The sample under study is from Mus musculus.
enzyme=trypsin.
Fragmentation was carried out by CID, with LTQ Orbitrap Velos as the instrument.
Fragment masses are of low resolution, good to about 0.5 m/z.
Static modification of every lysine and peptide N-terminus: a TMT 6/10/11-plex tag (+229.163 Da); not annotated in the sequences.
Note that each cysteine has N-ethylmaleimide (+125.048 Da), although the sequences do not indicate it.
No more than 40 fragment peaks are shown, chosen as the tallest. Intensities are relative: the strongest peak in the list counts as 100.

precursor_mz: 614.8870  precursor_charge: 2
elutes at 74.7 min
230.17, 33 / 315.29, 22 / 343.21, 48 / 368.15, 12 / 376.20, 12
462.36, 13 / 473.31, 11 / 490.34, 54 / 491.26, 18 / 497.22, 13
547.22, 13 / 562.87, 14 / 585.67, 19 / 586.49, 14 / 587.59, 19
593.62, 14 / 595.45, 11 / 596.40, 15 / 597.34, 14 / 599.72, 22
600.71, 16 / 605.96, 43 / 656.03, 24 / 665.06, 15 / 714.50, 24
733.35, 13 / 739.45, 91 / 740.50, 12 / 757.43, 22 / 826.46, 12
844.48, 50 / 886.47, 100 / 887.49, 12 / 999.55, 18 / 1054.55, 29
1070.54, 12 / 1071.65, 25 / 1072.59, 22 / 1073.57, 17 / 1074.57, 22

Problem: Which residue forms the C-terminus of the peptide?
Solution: Arginine [R].

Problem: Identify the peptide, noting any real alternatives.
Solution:
  IFPGLSPLR (confidence 0.99)

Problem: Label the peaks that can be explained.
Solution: 739.45 [y7], 886.47 [y8 +F], 343.21 [b1 +I], 490.34 [b2 +F], 757.43 [b5 +PGL], 844.48 [b6 +S], 1054.55 [b8 +PL], 368.15 [y3-NH3], 826.46 [b6-H2O], 315.29 [a1], 462.36 [a2], 605.96 [p-H2O(2+)], 491.26 [b2 M+1], 740.50 [y7 M+1], 887.49 [y8 M+1]

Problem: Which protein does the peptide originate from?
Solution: F-actin-uncapping protein LRRC16A (Carmil1, Q6EDY6), residues 117 to 125.